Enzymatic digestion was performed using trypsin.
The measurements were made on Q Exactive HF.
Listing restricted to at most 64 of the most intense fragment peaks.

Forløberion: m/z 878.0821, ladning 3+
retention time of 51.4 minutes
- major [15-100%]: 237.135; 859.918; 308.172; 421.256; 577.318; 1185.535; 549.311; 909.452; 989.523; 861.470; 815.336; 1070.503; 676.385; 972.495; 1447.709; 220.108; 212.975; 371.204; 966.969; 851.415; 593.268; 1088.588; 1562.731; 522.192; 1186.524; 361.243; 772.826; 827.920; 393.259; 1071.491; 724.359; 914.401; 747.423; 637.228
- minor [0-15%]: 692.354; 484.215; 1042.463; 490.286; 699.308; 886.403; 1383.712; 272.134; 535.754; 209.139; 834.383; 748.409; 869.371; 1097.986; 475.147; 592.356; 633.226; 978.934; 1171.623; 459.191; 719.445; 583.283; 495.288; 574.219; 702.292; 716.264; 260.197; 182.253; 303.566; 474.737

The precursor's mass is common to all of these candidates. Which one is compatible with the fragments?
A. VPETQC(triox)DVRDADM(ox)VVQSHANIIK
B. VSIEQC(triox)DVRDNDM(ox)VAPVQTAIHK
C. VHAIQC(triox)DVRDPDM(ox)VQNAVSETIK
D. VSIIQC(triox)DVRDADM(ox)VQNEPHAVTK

Option C, VHAIQC(triox)DVRDPDM(ox)VQNAVSETIK. Matched b and y ion counts: 1 for A, 0 for B, 29 for C and 0 for D.

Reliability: very likely
Fragment ions: 260.197 is y(2), 361.243 is y(3), 490.286 is y(4), 577.318 is y(5), 676.385 is y(6), 747.423 is y(7), 861.470 is y(8), 989.523 is y(9), 1088.588 is y(10), 1447.709 is y(13), 724.359 is y(13)(2+), 1562.731 is y(14), 859.918 is y(15)(2+), 909.452 is y(16)(2+), 966.969 is y(17)(2+), 1042.463 is y(18)(2+), 237.135 is b(2), 308.172 is b(3), 421.256 is b(4), 549.311 is b(5), 815.336 is b(7), 914.401 is b(8), 1070.503 is b(9), 535.754 is b(9)(2+), 1185.535 is b(10), 593.268 is b(10)(2+), 699.308 is b(12)(2+), 772.826 is b(13)(2+), 978.934 is b(17)(2+), 972.495 is y(9)-NH3, 1171.623 is y(11)-CH4SO, 1383.712 is y(13)-CH4SO, 692.354 is y(13)-CH4SO(2+), 827.920 is y(15)-CH4SO(2+), 851.415 is y(15)-NH3(2+), 1097.986 is y(19)-NH3(2+), 209.139 is a(2), 393.259 is a(4), 886.403 is a(8), 272.134 is RD internal, 371.204 is DVR internal, 459.191 is PDM(ox)V internal, 475.147 is DPDM(ox) internal, 484.215 is RDPD internal